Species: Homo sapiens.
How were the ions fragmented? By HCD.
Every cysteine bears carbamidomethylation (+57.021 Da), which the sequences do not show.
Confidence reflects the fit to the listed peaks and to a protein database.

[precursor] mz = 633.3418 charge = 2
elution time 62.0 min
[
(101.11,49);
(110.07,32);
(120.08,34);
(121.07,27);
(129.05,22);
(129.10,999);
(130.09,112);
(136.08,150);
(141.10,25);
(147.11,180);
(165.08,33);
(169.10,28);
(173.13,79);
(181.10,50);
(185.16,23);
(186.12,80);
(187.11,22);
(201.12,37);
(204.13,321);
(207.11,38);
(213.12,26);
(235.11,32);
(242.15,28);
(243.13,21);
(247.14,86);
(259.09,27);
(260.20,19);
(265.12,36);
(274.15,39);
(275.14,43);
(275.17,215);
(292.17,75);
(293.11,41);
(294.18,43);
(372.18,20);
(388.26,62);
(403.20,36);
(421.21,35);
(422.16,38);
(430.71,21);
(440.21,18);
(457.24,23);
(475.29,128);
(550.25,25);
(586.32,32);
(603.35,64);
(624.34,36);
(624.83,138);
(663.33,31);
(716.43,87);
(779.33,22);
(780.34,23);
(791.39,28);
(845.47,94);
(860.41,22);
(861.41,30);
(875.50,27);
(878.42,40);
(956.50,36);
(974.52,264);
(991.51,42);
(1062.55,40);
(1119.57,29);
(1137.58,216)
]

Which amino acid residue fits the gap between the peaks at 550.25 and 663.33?
A residue mass of 113.08, that of leucine or isoleucine (L/I), matches the observed gap of 113.08.

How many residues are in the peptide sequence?
Its length is 11 residues.

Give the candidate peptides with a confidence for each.
* KYEELQSLAGK | 99%

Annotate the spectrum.
  101.11 a1+
  129.10 y1-H2O+
  130.09 y1-NH3+
  136.08 imm. Y
  147.11 y1+
  173.13 internal SL-CO
  186.12 y2-H2O+
  187.11 y2-NH3+
  201.12 internal SL
  204.13 y2+
  242.15 internal LQ
  243.13 internal EL
  259.09 internal EE
  265.12 internal YE-CO
  274.15 b2-H2O+
  275.14 b2-NH3+
  275.17 y3+
  292.17 b2+
  293.11 internal YE
  372.18 internal EEL
  388.26 y4+
  403.20 b3-H2O+
  421.21 b3+
  422.16 internal YEE
  430.71 b7-H2O++
  475.29 y5+
  550.25 b4+
  586.32 y6-NH3+
  603.35 y6+
  624.34 p-H2O++
  624.83 p-NH3++
  663.33 b5+
  716.43 y7+
  791.39 b6+
  845.47 y8+
  860.41 b7-H2O+
  878.42 b7+
  956.50 y9-H2O+
  974.52 y9+
  991.51 b8+
  1062.55 b9+
  1119.57 b10+
  1137.58 y10+